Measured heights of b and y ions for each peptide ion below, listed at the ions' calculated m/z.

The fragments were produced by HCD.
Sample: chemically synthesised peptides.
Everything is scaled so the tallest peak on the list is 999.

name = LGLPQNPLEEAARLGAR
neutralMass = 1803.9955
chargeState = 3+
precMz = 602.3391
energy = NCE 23
|质荷比|相对强度|归属|
|---|---|---|
|171.113|33|b2|
|284.197|109|b3|
|591.833|76|y11^2|
|648.855|65|y12^2|
|712.884|43|y13^2|
|761.410|999|y14^2|
|817.952|22|y15^2|
|846.463|87|y16^2|
//

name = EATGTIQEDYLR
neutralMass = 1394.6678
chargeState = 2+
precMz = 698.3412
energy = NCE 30
|质荷比|相对强度|归属|
|---|---|---|
|175.119|140|y1|
|201.087|180|b2|
|288.203|80|y2|
|302.135|50|b3|
|359.156|20|b4|
|412.201|30|y6^2|
|451.266|210|y3|
|460.204|30|b5|
|468.743|50|y7^2|
|519.267|30|y8^2|
|566.293|190|y4|
|598.301|50|y10^2|
|695.336|430|y5|
|823.394|999|y6|
|936.479|519|y7|
|1037.526|190|y8|
|1094.548|370|y9|
|1195.595|190|y10|
|1266.632|10|y11|
//

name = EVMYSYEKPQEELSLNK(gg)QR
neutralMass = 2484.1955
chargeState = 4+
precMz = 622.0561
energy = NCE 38
|质荷比|相对强度|归属|
|---|---|---|
|175.119|250|y1|
|229.118|470|b2|
|303.178|300|y2|
|330.183|30|y4^2|
|360.159|50|b3|
|430.241|20|y6^2|
|545.315|390|y3|
|659.358|999|y4|
|728.381|170|y11^2|
|772.442|470|y5|
|792.429|130|y12^2|
|856.950|30|y13^2|
|859.474|909|y6|
|938.482|30|y14^2|
|972.559|310|y7|
|981.998|50|y15^2|
|1101.601|180|y8|
|1230.644|160|y9|
|1358.702|50|y10|
|1455.755|470|y11|
//

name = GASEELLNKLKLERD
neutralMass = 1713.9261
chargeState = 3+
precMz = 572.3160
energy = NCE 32
|质荷比|相对强度|归属|
|---|---|---|
|129.066|210|b2|
|134.045|100|y1|
|216.098|100|b3|
|290.146|60|y2|
|419.188|60|y3|
|508.298|160|y8^2|
|532.273|170|y4|
|564.840|340|y9^2|
|621.382|500|y10^2|
|660.367|230|y5|
|685.904|789|y11^2|
|750.425|340|y12^2|
|773.452|180|y6|
|793.941|999|y13^2|
|901.547|60|y7|
|1015.589|100|y8|
|1128.674|50|y9|
//

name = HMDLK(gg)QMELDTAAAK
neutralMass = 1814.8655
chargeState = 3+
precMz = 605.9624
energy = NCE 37
|质荷比|相对强度|归属|
|---|---|---|
|145.097|40|y3^2|
|147.113|709|y1|
|218.150|569|y2|
|269.107|939|b2|
|289.187|559|y3|
|360.224|340|y4|
|370.181|130|b5^2|
|384.134|979|b3|
|434.211|60|b6^2|
|461.272|470|y5|
|475.237|50|y9^2|
|497.218|999|b4|
|576.299|629|y6|
|689.383|679|y7|
|739.356|250|b5|
|818.425|529|y8|
|867.414|180|b6|
|949.466|390|y9|
|1077.525|90|y10|
//

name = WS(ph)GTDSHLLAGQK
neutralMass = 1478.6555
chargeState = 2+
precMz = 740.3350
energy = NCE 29
|质荷比|相对强度|归属|
|---|---|---|
|147.113|929|y1|
|275.171|190|y2|
|332.193|989|y3|
|354.085|160|b2|
|403.230|999|y4|
|427.248|180|y8^2|
|484.762|140|y9^2|
|516.314|859|y5|
|535.285|160|y10^2|
|563.796|639|y11^2|
|629.398|609|y6|
|647.295|260|y12^2|
|766.457|390|y7|
|853.489|719|y8|
|968.516|410|y9|
|1069.564|240|y10|
|1077.440|140|b9|
|1126.585|300|y11|
//

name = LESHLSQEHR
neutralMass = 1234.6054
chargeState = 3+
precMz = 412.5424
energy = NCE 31
|质荷比|相对强度|归属|
|---|---|---|
|175.119|470|y1|
|243.134|150|b2|
|312.178|529|y2|
|441.220|190|y3|
|453.731|340|y7^2|
|467.225|180|b4|
|497.247|569|y8^2|
|561.768|430|y9^2|
|569.279|270|y4|
|656.311|999|y5|
|769.395|799|y6|
//

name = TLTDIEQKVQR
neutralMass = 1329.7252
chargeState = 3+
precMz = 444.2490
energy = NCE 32
|质荷比|相对强度|归属|
|---|---|---|
|175.119|220|y1|
|215.139|380|b2|
|265.674|20|y4^2|
|303.178|270|y2|
|316.187|20|b3|
|329.703|70|y5^2|
|394.225|120|y6^2|
|402.246|450|y3|
|431.214|30|b4|
|450.767|569|y7^2|
|508.280|320|y8^2|
|530.341|430|y4|
|558.804|999|y9^2|
|615.346|70|y10^2|
|658.399|549|y5|
|787.442|649|y6|
|900.526|180|y7|
|1015.553|70|y8|
//

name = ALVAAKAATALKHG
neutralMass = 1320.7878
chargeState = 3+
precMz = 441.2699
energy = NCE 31
|质荷比|相对强度|归属|
|---|---|---|
|185.128|539|b2|
|213.098|549|y2|
|263.161|20|y5^2|
|284.197|100|b3|
|313.685|30|y6^2|
|341.193|80|y3|
|355.234|20|b4|
|384.722|10|y8^2|
|426.271|10|b5|
|448.769|190|y9^2|
|454.277|60|y4|
|484.288|260|y10^2|
|519.806|799|y11^2|
|525.314|80|y5|
|554.366|10|b6|
|569.341|999|y12^2|
|625.403|20|b7|
|625.883|60|y13^2|
|626.362|140|y6|
|696.440|10|b8|
|697.399|170|y7|
|768.436|290|y8|
|797.488|70|b9|
|896.531|40|y9|
|967.568|30|y10|
//

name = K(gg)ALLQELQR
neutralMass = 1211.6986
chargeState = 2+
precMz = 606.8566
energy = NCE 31
|质荷比|相对强度|归属|
|---|---|---|
|175.119|100|y1|
|303.178|90|y2|
|314.182|180|b2|
|416.262|110|y3|
|427.266|280|b3|
|540.350|90|b4|
|545.304|170|y4|
|668.409|40|b5|
|673.363|420|y5|
|786.447|639|y6|
|797.452|30|b6|
|899.531|999|y7|
|910.536|20|b7|
|970.568|440|y8|
|1038.594|10|b8|
//